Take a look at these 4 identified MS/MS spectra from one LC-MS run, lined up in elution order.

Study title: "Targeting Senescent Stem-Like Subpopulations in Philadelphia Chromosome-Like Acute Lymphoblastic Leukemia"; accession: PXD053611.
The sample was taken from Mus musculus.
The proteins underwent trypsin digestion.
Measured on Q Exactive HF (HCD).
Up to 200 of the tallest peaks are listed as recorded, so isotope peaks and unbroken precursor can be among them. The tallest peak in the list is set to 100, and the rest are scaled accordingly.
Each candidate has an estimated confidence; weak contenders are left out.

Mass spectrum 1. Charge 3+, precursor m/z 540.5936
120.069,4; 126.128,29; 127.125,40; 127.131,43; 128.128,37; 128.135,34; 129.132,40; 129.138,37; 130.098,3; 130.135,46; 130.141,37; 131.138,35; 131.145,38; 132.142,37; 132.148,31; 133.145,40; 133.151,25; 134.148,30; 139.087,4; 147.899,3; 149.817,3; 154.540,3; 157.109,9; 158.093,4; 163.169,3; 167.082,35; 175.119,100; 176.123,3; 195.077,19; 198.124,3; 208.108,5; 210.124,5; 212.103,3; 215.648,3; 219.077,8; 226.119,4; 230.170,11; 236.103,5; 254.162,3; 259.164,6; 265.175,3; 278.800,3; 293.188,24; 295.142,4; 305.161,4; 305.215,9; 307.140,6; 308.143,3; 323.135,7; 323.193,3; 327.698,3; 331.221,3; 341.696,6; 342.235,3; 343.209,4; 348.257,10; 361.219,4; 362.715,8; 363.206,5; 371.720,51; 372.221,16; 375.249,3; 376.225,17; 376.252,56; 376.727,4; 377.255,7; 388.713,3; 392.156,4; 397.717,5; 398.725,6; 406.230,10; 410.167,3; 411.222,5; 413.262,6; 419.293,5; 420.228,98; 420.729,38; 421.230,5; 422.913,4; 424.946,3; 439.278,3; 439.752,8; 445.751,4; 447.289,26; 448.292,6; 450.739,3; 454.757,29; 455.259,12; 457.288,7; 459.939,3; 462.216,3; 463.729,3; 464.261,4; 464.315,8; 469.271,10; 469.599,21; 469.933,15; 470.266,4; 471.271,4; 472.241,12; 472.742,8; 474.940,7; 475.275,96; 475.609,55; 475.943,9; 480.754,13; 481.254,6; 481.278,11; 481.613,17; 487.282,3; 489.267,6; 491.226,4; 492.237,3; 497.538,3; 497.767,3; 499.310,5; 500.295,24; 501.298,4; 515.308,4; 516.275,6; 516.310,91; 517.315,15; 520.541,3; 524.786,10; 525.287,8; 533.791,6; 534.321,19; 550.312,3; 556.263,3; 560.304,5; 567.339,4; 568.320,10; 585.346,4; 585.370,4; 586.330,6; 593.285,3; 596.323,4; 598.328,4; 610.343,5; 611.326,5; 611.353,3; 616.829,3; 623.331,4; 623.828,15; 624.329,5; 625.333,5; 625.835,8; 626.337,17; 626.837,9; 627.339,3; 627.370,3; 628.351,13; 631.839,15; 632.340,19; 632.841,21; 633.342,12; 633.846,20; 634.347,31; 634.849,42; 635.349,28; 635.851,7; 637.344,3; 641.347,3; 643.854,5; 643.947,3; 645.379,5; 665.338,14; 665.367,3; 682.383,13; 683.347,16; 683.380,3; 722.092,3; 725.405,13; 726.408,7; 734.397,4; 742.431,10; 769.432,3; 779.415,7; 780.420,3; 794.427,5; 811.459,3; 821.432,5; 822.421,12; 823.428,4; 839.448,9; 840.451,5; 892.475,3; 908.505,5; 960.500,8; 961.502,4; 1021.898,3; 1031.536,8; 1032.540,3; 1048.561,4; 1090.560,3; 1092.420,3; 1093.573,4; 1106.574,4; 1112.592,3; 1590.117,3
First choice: (tmtpro)-AAS(ph)PS(ph)PQSVRR [very high, 99%]
What each peak is:
y1	175.12
b3-H3PO4	516.31
b1	376.25
y6++	371.72
reporter ion	130.14
reporter ion	127.13
reporter ion	133.15
reporter ion	127.13
reporter ion	129.13
reporter ion	131.15
reporter ion	128.13
reporter ion	129.14
reporter ion	130.14
reporter ion	132.14
reporter ion	131.14
reporter ion	128.14
reporter ion	132.15
reporter ion	134.15
reporter ion	126.13
y8-H3PO4++	454.76
b2	447.29
reporter ion	133.15
y4-NH3	500.30
y6++ isotope	372.22
b3-H3PO4 isotope	517.32
y6-NH3	725.41
y5-NH3	628.35
y8-H3PO4++ isotope	455.26
a1	348.26
internal PQSVR	568.32
y6	742.43
y7-H3PO4++	406.23
y1-H2O	157.11
tag ion	305.22
y6-H2O++	362.72
b1 isotope	377.26
y6-NH3 isotope	726.41
b2 isotope	448.29
y4++	259.16
y3-NH3	413.26
y8-H3PO4	908.51
y5	645.38
y6-NH3++	363.21
a2	419.29
y4-H2O	499.31
internal SVR	343.21
y1-NH3	158.09
internal QSVR	471.27
y4-NH3 isotope	501.30
y1 isotope	176.12
y3++	215.65
y5++	323.19
y5-H2O	627.37
y7-H3PO4	811.46
y2	331.22

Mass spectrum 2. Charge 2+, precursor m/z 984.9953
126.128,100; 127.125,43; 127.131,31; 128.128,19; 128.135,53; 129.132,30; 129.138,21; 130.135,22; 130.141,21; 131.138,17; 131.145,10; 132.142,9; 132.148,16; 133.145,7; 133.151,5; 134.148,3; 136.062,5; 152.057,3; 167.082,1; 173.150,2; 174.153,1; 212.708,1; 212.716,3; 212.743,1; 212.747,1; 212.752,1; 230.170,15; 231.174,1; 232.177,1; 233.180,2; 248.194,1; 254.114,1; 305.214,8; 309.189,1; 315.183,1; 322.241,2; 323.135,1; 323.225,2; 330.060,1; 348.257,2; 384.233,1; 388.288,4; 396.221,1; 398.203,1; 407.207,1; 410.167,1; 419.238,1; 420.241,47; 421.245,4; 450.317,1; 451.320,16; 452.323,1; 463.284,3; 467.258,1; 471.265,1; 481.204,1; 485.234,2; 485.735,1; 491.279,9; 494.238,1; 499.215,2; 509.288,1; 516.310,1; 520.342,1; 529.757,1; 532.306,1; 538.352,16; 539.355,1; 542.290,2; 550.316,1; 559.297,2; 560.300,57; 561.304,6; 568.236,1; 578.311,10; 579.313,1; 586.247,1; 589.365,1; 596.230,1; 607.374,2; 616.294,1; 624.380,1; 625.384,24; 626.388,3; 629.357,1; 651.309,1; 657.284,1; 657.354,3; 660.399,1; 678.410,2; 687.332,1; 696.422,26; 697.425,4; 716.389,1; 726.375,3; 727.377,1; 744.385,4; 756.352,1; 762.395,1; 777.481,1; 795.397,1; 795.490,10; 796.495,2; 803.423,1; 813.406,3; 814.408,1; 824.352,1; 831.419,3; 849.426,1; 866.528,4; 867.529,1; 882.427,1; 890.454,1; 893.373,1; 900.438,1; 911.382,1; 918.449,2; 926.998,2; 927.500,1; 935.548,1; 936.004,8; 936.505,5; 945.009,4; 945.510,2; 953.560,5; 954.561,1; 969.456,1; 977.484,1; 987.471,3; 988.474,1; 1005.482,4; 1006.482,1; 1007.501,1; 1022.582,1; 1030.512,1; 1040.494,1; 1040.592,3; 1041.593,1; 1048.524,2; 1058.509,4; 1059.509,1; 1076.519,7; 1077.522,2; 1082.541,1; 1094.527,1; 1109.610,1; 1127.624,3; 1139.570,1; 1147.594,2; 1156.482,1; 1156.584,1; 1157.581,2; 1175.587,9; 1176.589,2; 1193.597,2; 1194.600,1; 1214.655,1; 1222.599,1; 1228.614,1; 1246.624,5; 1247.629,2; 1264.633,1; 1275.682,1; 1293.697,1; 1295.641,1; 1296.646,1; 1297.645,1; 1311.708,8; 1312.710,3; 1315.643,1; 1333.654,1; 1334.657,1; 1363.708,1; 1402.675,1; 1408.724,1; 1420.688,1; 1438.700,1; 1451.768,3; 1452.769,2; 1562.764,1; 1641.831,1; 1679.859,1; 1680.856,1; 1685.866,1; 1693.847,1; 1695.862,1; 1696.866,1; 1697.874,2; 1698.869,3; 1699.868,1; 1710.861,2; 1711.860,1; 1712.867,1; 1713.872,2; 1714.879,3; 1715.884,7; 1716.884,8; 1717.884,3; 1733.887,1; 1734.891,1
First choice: (tmtpro)-DAS(ph)PSSSSAVASSK(tmtpro) [very high, 99%]
What each peak is:
reporter ion	126.13
b3-H3PO4	560.30
reporter ion	128.14
b1	420.24
reporter ion	127.13
reporter ion	127.13
reporter ion	129.13
y4	696.42
y3	625.38
reporter ion	130.14
reporter ion	130.14
reporter ion	129.14
reporter ion	128.13
reporter ion	131.14
y1	451.32
y2	538.35
reporter ion	132.15
reporter ion	131.15
y5	795.49
b2	491.28
reporter ion	132.14
b10-H3PO4	1175.59
tag ion	305.21
y11	1311.71
prec-H3PO4++	936.00
b9-H3PO4	1076.52
reporter ion	133.15
b3-H3PO4 isotope	561.30
reporter ion	133.15
prec-H3PO4++ isotope	936.51
b11-H3PO4	1246.62
y7	953.56
y4 isotope	697.43
b8-H3PO4	1005.48
b1 isotope	421.25
b5-H3PO4	744.39
y6	866.53
y8	1040.59
y11 isotope	1312.71
reporter ion	134.15
b4-H3PO4	657.35
a2	463.28
y3 isotope	626.39
y13-H3PO4	1451.77
y9	1127.62
b6-H3PO4	831.42
y4-H2O	678.41
b7-H3PO4	918.45
y3-H2O	607.37
b9-H3PO4 isotope	1077.52
b10-H3PO4 isotope	1176.59
y13-H3PO4 isotope	1452.77
b11-H3PO4 isotope	1247.63
y5 isotope	796.50
y11-H2O	1293.70
y10	1214.66
y2 isotope	539.36
b5-H2O	824.35
y2-H2O	520.34
y7-H2O	935.55
b12-H3PO4	1333.65
b9-H2O	1156.48
y1 isotope	452.32
y6 isotope	867.53
y7 isotope	954.56
y8 isotope	1041.59
y9-H2O	1109.61
y5-H2O	777.48
b12-H3PO4 isotope	1334.66
b8-H3PO4 isotope	1006.48
b13-H3PO4	1420.69
b6-H2O	911.38
y8-H2O	1022.58

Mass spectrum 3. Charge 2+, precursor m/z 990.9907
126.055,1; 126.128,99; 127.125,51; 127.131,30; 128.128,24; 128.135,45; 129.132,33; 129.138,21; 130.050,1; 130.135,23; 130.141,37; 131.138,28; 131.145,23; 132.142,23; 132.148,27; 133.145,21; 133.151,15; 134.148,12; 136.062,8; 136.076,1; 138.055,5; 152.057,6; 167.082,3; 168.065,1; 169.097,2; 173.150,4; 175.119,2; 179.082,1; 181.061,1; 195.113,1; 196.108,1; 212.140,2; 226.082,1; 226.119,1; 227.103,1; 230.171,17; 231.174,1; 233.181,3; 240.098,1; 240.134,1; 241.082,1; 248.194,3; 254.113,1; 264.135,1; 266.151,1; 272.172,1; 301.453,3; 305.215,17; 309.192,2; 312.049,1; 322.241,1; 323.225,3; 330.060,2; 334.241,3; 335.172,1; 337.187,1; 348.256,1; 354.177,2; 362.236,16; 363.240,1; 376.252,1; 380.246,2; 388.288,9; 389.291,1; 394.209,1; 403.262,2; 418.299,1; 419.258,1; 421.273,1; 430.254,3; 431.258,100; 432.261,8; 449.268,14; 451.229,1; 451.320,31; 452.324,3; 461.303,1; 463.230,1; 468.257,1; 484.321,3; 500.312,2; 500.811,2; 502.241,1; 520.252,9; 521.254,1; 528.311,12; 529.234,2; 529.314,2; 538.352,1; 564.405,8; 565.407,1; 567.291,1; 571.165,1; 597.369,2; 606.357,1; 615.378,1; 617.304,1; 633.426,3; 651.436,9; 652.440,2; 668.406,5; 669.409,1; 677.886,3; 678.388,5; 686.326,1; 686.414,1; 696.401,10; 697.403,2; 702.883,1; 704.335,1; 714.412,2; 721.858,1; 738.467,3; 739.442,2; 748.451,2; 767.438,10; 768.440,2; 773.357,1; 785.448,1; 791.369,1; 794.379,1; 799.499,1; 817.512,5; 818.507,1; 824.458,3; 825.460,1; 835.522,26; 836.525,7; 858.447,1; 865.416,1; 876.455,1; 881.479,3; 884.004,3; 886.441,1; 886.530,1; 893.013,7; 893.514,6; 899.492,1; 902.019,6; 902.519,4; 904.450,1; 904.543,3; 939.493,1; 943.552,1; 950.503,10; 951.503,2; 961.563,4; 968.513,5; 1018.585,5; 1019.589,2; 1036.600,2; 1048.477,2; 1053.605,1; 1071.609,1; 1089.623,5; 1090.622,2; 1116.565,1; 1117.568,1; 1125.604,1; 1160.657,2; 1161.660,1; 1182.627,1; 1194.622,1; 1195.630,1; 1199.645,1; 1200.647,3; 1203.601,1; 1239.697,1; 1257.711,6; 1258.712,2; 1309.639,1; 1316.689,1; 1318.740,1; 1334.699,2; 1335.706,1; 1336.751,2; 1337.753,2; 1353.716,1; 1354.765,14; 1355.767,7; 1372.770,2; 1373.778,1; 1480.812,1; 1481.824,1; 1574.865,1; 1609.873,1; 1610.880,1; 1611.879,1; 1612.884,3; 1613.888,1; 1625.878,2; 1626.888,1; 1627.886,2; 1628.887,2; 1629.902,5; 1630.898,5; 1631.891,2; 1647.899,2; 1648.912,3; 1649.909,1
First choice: (tmtpro)-GS(ph)PPAAGGS(ph)PSSLK(tmtpro) [very high, 98%]
What each peak is:
b2-H3PO4	431.26
reporter ion	126.13
reporter ion	127.13
reporter ion	128.14
reporter ion	130.14
reporter ion	129.13
y1	451.32
reporter ion	127.13
reporter ion	131.14
reporter ion	132.15
y5	835.52
reporter ion	128.13
reporter ion	132.14
reporter ion	130.14
reporter ion	131.15
reporter ion	129.14
reporter ion	133.15
tag ion	305.22
b1	362.24
reporter ion	133.15
y12-H3PO4	1354.77
b3-H3PO4	528.31
reporter ion	134.15
b5-H3PO4	696.40
b6-H3PO4	767.44
y3	651.44
b2-H3PO4 isotope	432.26
y2	564.41
y5 isotope	836.53
y12-H3PO4 isotope	1355.77
y11-H3PO4	1257.71
y8-H3PO4	1018.59
y5-H2O	817.51
y9-H3PO4	1089.62
y7-H3PO4	961.56
y6-H3PO4	904.54
y1 isotope	452.32
y12-H3PO4++	677.89
b7-H3PO4	824.46
b8-H3PO4	881.48
y3-H2O	633.43
y4	738.47
a1	334.24
y9-H3PO4 isotope	1090.62
b5-H3PO4 isotope	697.40
y11-H3PO4 isotope	1258.71
y10-H3PO4	1160.66
b9-H3PO4	1048.48
y8-H3PO4 isotope	1019.59
b6-H3PO4 isotope	768.44
y3 isotope	652.44
b3-H3PO4 isotope	529.31
internal PAAGG	354.18
internal PA	169.10
b2	529.23
internal PPA	266.15
y8	1116.57
internal PPAA	337.19
internal PP	195.11
internal PAA	240.13
internal PPAAGG	451.23
b5	794.38
b6	865.42
y2 isotope	565.41
internal PPAAG	394.21
y10-H3PO4 isotope	1161.66
b7-H3PO4 isotope	825.46
b1 isotope	363.24
y8 isotope	1117.57

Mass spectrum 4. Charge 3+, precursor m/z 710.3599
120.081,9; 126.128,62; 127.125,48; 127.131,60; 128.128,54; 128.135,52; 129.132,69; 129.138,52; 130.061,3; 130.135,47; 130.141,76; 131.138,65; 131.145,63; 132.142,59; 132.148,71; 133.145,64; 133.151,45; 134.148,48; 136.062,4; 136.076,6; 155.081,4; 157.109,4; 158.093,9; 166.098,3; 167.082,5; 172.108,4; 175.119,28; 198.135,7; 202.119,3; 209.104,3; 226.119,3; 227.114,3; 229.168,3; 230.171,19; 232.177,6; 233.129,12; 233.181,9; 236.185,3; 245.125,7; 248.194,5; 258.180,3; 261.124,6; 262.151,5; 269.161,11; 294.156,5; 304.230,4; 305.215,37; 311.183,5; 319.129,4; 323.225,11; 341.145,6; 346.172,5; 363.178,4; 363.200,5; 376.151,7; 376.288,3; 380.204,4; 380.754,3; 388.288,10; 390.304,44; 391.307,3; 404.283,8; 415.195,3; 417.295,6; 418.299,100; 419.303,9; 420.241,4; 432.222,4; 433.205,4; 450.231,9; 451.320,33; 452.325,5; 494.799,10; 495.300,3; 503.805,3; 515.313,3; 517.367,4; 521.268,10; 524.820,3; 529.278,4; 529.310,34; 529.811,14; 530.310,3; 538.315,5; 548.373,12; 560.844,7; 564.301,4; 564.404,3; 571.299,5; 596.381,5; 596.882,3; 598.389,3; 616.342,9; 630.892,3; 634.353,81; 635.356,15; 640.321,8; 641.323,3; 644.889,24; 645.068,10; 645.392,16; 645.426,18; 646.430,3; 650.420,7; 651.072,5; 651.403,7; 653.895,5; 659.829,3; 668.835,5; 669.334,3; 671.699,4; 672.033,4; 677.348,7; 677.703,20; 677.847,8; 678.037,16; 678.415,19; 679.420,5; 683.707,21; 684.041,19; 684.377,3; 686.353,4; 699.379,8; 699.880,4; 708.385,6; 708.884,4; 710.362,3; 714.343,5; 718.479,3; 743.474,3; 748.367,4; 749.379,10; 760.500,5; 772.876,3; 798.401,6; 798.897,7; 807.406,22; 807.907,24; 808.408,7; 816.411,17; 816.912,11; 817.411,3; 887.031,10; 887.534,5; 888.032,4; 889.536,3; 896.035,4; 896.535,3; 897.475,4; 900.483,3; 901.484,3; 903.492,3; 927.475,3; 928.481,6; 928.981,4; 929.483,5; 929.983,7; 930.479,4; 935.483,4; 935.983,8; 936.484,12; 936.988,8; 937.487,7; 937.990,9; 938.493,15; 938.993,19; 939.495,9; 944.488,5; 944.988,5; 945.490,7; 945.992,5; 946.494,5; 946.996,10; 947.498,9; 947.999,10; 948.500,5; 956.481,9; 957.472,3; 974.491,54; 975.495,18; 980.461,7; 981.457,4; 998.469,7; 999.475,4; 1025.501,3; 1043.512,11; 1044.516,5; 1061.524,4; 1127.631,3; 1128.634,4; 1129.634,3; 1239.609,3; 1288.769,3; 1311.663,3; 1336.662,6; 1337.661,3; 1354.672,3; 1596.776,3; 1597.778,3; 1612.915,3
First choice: (tmtpro)-IPYPGRS(ph)PQDLASTSR [very high, 99%]
What each peak is:
b1	418.30
y6	634.35
reporter ion	130.14
reporter ion	132.15
reporter ion	129.13
reporter ion	131.14
reporter ion	133.15
reporter ion	131.15
reporter ion	126.13
reporter ion	127.13
reporter ion	132.14
reporter ion	128.13
y9	974.49
reporter ion	128.14
reporter ion	129.14
reporter ion	134.15
reporter ion	127.13
reporter ion	130.14
reporter ion	133.15
a1	390.30
tag ion	305.22
b7-H3PO4++	529.31
y1	175.12
y15-H3PO4++ isotope	807.91
y15-H3PO4++	807.41
prec-H3PO4+++	677.70
b3	678.42
y9 isotope	975.50
prec-H3PO4+++ isotope	678.04
y6 isotope	635.36
b7-H3PO4++ isotope	529.81
internal PY-CO	233.13
y10-H3PO4	1043.51
b6++	494.80
y5	521.27
y7	749.38
b1 isotope	419.30
y6-H2O	616.34
y1-NH3	158.09
y4	450.23
y9-H2O	956.48
b10-H3PO4++	699.38
y13-H3PO4++ isotope	677.85
y13-H3PO4++	677.35
y2-NH3	245.13
a3	650.42
y15-H3PO4++ 2nd isotope	808.41
Y immonium	136.08
internal PQD	341.15
internal PY	261.12
b3 isotope	679.42
y2	262.15
y3	363.20
internal PGR	311.18
y3-NH3	346.17
y10-H3PO4 isotope	1044.52
internal PYPGR	571.30
b10++	748.37
internal PG	155.08
b10-H3PO4++ isotope	699.88
y4-NH3	433.21
y1-H2O	157.11
y4-H2O	432.22
a1 isotope	391.31
internal PQ	226.12
b6++ isotope	495.30
y9-NH3	957.47
prec+++	710.36
b7-H3PO4++ 2nd isotope	530.31
internal PYPG	415.20